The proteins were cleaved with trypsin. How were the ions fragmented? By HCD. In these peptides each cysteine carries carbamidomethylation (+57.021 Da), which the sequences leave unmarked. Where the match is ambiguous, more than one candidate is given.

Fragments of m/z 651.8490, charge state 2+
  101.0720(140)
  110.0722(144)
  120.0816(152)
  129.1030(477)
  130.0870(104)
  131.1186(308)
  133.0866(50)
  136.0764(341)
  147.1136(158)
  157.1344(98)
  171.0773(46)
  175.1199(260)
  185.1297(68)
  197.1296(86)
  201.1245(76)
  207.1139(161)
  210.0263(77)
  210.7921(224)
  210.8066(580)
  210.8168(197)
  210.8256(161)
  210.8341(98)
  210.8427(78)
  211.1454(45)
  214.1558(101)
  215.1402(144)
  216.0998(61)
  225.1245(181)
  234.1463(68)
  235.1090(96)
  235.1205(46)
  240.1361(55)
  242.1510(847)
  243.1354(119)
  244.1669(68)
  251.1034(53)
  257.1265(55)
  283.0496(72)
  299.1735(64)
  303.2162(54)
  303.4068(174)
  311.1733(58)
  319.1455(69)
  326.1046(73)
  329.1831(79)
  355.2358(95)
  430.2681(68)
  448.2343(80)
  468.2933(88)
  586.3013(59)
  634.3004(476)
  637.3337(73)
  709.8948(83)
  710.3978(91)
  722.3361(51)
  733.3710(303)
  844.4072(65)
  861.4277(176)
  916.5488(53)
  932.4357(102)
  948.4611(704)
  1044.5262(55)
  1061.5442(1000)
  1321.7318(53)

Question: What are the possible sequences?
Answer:
  IQLSQVGECLR (very high, 99%)

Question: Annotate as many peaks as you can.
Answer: [(101.0720, "imm. Q"), (175.1199, "y1"), (201.1245, "internal LS"), (214.1558, "a2"), (216.0998, "internal SQ"), (225.1245, "b2-NH3"), (242.1510, "b2"), (311.1733, "internal QLS-H2O"), (329.1831, "internal QLS"), (355.2358, "b3"), (448.2343, "y3"), (586.3013, "y10-H2O(2+)"), (634.3004, "y5"), (733.3710, "y6"), (844.4072, "y7-NH3"), (861.4277, "y7"), (948.4611, "y8"), (1044.5262, "y9-NH3"), (1061.5442, "y9")]

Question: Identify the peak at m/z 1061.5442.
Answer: The ion y9 accounts for m/z 1061.5442: the last 9 residues (LSQVGECLR), charge 1+.

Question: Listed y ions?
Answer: y1, y3, y5, y6, y7, y8 and y9.